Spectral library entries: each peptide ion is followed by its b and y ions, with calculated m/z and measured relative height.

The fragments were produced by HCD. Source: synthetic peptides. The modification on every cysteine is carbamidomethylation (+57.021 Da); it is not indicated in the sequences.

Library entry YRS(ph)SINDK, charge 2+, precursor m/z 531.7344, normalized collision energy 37
mz 916.3560 intensity 15 b7 | mz 450.2028 intensity 9 y7++ |
mz 376.1827 intensity 17 y3 | mz 320.1717 intensity 14 b2 |
mz 262.1397 intensity 51 y2 | mz 147.1128 intensity 100 y1

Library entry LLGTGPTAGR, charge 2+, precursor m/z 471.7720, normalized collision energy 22
mz 829.4526 intensity 6 y9 | mz 716.3686 intensity 100 y8 |
mz 659.3471 intensity 9 y7 | mz 558.2994 intensity 23 y6 |
mz 501.2780 intensity 15 y5 | mz 442.2660 intensity 3 b5 |
mz 415.2299 intensity 9 y9++ | mz 385.2445 intensity 7 b4 |
mz 358.6879 intensity 6 y8++ | mz 303.1775 intensity 1 y3 |
mz 284.1969 intensity 6 b3 | mz 279.6534 intensity 1 y6++ |
mz 232.1404 intensity 2 y2 | mz 227.1754 intensity 41 b2

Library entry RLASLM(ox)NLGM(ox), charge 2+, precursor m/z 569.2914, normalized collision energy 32
mz 972.5295 intensity 32 b9 | mz 915.5081 intensity 46 b8 |
mz 802.4240 intensity 70 b7 | mz 688.3810 intensity 41 b6 |
mz 597.2371 intensity 2 y5 | mz 541.3456 intensity 35 b5 |
mz 486.7684 intensity 3 b9++ | mz 458.2577 intensity 7 b8++ |
mz 450.2017 intensity 4 y4 | mz 428.2616 intensity 9 b4 |
mz 401.7156 intensity 8 b7++ | mz 344.6942 intensity 19 b6++ |
mz 341.2296 intensity 9 b3 | mz 336.1588 intensity 14 y3 |
mz 270.1924 intensity 3 b2 | mz 223.0747 intensity 100 y2 |
mz 166.0532 intensity 79 y1

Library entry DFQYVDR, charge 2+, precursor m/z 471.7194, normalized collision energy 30
mz 680.3362 intensity 67 y5 | mz 554.2245 intensity 2 b4 |
mz 552.2776 intensity 100 y4 | mz 414.2060 intensity 1 y6++ |
mz 391.1612 intensity 9 b3 | mz 389.2143 intensity 32 y3 |
mz 340.6718 intensity 2 y5++ | mz 290.1459 intensity 19 y2 |
mz 263.1026 intensity 21 b2 | mz 175.1190 intensity 25 y1

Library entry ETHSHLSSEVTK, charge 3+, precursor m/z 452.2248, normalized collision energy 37
mz 1008.4381 intensity 6 b9 | mz 763.4196 intensity 17 y7 |
mz 705.3315 intensity 9 b6 | mz 650.3356 intensity 76 y6 |
mz 592.2474 intensity 22 b5 | mz 563.3035 intensity 32 y5 |
mz 554.2569 intensity 6 b10++ | mz 476.2715 intensity 6 y4 |
mz 455.1885 intensity 13 b4 | mz 440.2014 intensity 8 b8++ |
mz 396.6854 intensity 7 b7++ | mz 368.1565 intensity 9 b3 |
mz 353.1694 intensity 5 b6++ | mz 347.2289 intensity 35 y3 |
mz 296.6273 intensity 6 b5++ | mz 248.1605 intensity 100 y2 |
mz 231.0975 intensity 6 b2 | mz 147.1128 intensity 80 y1

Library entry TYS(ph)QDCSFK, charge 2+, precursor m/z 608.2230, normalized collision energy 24
mz 1114.3911 intensity 3 y8 | mz 951.3278 intensity 100 y7 |
mz 784.3294 intensity 15 y6 | mz 675.2021 intensity 4 b5 |
mz 656.2708 intensity 20 y5 | mz 557.6992 intensity 15 y8++ |
mz 541.2439 intensity 14 y4 | mz 432.1166 intensity 4 b3 |
mz 381.2133 intensity 9 y3 | mz 294.1812 intensity 6 y2 |
mz 265.1183 intensity 44 b2 | mz 147.1128 intensity 9 y1

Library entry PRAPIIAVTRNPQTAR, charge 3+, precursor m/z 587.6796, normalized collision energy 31
mz 818.5247 intensity 8 b8 | mz 793.9599 intensity 35 b15++ |
mz 758.4413 intensity 13 b14++ | mz 754.4388 intensity 100 y14++ |
mz 718.9202 intensity 53 y13++ | mz 707.9175 intensity 15 b13++ |
mz 686.3580 intensity 23 y6 | mz 670.3939 intensity 2 y12++ |
mz 648.4191 intensity 17 b6 | mz 613.8518 intensity 8 y11++ |
mz 595.3618 intensity 40 b11++ | mz 572.3151 intensity 42 y5 |
mz 557.3098 intensity 5 y10++ | mz 538.3404 intensity 30 b10++ |
mz 535.3351 intensity 23 b5 | mz 521.7913 intensity 3 y9++ |
mz 472.2570 intensity 3 y8++ | mz 460.2898 intensity 5 b9++ |
mz 421.7332 intensity 3 y7++ | mz 409.7660 intensity 3 b8++ |
mz 360.2318 intensity 13 b7++ | mz 347.2037 intensity 3 y3 |
mz 343.6826 intensity 2 y6++ | mz 325.1983 intensity 8 b3 |
mz 324.7132 intensity 7 b6++ | mz 286.6612 intensity 5 y5++ |
mz 268.1712 intensity 2 b5++ | mz 254.1611 intensity 38 b2 |
mz 246.1561 intensity 3 y2 | mz 175.1190 intensity 60 y1

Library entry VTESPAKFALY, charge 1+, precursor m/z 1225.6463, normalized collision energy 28
mz 1126.5779 intensity 3 y10 | mz 1044.5724 intensity 100 b10 |
mz 1025.5303 intensity 5 y9 | mz 931.4883 intensity 89 b9 |
mz 896.4876 intensity 24 y8 | mz 860.4512 intensity 87 b8 |
mz 809.4556 intensity 52 y7 | mz 713.3828 intensity 34 b7 |
mz 712.4028 intensity 2 y6 | mz 641.3657 intensity 33 y5 |
mz 585.2878 intensity 20 b6 | mz 514.2507 intensity 5 b5 |
mz 513.2708 intensity 5 y4 | mz 417.1980 intensity 10 b4 |
mz 330.1660 intensity 2 b3 | mz 201.1234 intensity 3 b2